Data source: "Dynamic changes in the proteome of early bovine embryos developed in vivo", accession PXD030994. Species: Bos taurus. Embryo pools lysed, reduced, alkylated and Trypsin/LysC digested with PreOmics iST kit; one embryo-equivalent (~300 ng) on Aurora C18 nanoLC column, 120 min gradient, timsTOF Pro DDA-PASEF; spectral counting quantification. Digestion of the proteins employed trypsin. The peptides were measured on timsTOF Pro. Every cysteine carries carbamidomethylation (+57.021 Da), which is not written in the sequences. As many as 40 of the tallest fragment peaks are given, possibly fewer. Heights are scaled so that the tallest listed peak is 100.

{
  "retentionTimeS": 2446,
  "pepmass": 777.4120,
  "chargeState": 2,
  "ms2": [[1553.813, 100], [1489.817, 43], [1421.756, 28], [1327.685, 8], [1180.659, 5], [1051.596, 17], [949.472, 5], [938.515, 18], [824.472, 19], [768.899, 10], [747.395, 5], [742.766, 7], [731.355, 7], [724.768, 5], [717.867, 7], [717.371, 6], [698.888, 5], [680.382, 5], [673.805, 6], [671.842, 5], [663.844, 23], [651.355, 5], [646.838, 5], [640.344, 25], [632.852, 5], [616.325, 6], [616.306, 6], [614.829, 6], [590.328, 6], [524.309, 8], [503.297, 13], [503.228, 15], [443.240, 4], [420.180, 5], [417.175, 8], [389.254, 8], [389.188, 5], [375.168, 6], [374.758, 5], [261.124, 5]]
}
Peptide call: NLM(+15.99)QLNLAHNTLR
Confidence: high
Mods: oxidation on M3 | Precursor error: -3.2 ppm | Share of listed intensity explained: 62% | Cleavages seen: 8 of 12 | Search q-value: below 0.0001 | Species: Bos taurus | Residues the ladder does not order: N1-L2, L7-A8, T11-R13
Peaks accounted for: 1553.813 is precursor, 1421.756 is y_12-H2O, 640.344 is y_5, 663.844 is y_11++, 824.472 is y_7, 938.515 is y_8, 1051.596 is y_9, 503.228 is b_4, 503.297 is y_4, 768.899 is precursor-NH3++, 389.254 is y_3, 590.328 is y_10++, 616.306 is b_5, 375.168 is b_3, 261.124 is internal LM(+15.99)